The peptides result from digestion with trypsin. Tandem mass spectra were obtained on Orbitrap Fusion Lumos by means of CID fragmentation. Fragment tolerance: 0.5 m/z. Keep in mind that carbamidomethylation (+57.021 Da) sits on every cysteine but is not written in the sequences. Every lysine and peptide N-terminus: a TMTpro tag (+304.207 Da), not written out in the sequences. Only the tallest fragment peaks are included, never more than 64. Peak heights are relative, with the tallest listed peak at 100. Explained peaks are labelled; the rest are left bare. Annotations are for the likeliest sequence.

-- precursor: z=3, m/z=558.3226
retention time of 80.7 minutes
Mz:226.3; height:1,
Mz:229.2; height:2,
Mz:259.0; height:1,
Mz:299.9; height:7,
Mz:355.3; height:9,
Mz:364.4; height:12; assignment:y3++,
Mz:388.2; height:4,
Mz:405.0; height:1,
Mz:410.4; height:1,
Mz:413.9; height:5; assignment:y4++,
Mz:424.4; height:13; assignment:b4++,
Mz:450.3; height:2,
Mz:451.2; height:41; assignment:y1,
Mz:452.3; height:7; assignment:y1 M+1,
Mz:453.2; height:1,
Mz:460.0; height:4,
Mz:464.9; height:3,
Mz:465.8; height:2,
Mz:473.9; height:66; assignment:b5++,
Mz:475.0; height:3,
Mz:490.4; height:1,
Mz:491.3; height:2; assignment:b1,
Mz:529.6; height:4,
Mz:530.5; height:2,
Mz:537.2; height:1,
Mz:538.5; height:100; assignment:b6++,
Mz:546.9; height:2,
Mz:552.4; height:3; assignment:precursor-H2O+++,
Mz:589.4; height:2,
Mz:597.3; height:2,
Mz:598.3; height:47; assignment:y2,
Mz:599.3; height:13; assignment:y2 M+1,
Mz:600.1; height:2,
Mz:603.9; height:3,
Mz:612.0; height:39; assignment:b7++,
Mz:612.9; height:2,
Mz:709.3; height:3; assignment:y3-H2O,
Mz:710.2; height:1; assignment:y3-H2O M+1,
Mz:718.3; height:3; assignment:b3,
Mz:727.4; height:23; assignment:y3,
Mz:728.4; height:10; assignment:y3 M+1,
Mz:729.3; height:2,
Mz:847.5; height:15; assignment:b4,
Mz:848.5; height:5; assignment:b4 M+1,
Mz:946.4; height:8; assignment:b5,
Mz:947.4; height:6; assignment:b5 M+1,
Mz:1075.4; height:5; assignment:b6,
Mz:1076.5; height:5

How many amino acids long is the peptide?
It has 8 residues.

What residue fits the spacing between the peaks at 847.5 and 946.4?
Between the peaks lies a gap of 98.9, matching valine (V), for which the residue mass is 99.1.

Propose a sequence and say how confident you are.
#1 WLNEVEFK	0.99

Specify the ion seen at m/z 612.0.
At m/z 612.0 the ion is b7++, which denotes the first 7 residues (WLNEVEF), charge 2+.

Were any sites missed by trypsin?
There are none.